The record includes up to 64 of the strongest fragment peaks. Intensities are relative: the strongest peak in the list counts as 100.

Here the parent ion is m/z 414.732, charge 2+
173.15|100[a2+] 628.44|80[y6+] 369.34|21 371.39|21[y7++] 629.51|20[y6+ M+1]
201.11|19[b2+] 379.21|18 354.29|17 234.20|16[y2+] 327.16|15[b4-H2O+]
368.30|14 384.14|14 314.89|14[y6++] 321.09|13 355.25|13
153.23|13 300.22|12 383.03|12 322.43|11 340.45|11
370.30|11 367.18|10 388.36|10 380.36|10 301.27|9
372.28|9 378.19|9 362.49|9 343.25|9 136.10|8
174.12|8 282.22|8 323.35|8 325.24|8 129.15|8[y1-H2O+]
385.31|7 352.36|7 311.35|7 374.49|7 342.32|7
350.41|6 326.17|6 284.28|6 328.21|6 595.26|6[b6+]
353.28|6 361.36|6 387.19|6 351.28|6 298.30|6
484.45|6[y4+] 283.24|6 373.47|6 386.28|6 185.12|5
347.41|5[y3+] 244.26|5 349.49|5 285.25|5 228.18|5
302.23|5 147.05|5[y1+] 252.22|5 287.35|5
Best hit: SLGSHISK (confidence 98%)
Modifications: none | Elemental formula: C35H61N11O12 | Explained intensity: 42% | Bonds covered: 6 of 7 | Protein: ADP-ribosylation factor GTPase-activating protein effector protein 1 (AGE1, Q04412) | Residues: 216-223 | Protein's organism: Saccharomyces cerevisiae | Observed mass: 827.449 Da | Stretches of unproven order: G3-S4

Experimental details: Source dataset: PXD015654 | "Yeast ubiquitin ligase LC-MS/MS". In terms of species, the sample is from Saccharomyces cerevisiae. Proteins were proteolysed with trypsin. Instrument: LTQ Orbitrap Velos, CID. Expect fragment mass errors of up to 0.5 m/z.